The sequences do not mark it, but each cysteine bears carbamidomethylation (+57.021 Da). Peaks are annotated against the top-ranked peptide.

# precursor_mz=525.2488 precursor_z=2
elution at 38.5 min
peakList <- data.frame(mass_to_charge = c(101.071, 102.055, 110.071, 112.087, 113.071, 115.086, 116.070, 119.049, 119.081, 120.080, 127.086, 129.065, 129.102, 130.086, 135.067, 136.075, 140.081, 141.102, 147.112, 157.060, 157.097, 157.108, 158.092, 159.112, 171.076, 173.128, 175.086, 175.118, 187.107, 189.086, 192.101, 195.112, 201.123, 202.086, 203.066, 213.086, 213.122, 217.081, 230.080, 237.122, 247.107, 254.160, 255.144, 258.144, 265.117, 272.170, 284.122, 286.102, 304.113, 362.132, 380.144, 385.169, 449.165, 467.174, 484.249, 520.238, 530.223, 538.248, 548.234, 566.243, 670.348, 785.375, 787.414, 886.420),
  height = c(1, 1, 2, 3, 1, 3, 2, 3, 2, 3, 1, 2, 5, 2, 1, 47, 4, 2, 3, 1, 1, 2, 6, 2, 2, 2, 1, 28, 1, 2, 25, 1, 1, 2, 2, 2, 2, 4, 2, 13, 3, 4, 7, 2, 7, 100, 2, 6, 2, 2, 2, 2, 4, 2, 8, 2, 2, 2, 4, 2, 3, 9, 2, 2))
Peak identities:
m/z 112.087: immonium R-NH3
m/z 136.075: immonium Y
m/z 157.108: y1-H2O
m/z 158.092: y1-NH3
m/z 159.112: int(SV-CO)
m/z 175.118: y1
m/z 187.107: int(SV)
m/z 189.086: int(TD-CO)
m/z 203.066: int(DS)
m/z 213.086: int(PD)
m/z 217.081: int(TD)
m/z 237.122: a2
m/z 247.107: b2-H2O
m/z 254.160: y2-H2O
m/z 255.144: y2-NH3
m/z 265.117: b2
m/z 272.170: y2
m/z 286.102: int(TDS-H2O)
m/z 304.113: int(TDS)
m/z 362.132: b3-H2O
m/z 380.144: b3
m/z 449.165: b4-H2O
m/z 467.174: b4
m/z 484.249: y4
m/z 538.248: a5
m/z 548.234: b5-H2O
m/z 566.243: b5
m/z 670.348: y6
m/z 785.375: y7
m/z 886.420: y8
What it could be:
1. YTDSVPDPR (secure, 99%)
Modifications: none; Elemental formula: C45H68N12O17; Precursor mass error: +0.5 ppm; Measured neutral mass: 1048.483 Da

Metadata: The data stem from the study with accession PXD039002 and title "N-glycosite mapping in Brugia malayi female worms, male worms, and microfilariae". Sample: Brugia malayi. Digest: trypsin. The measurements used Q Exactive as the mass spectrometer and HCD for fragmentation.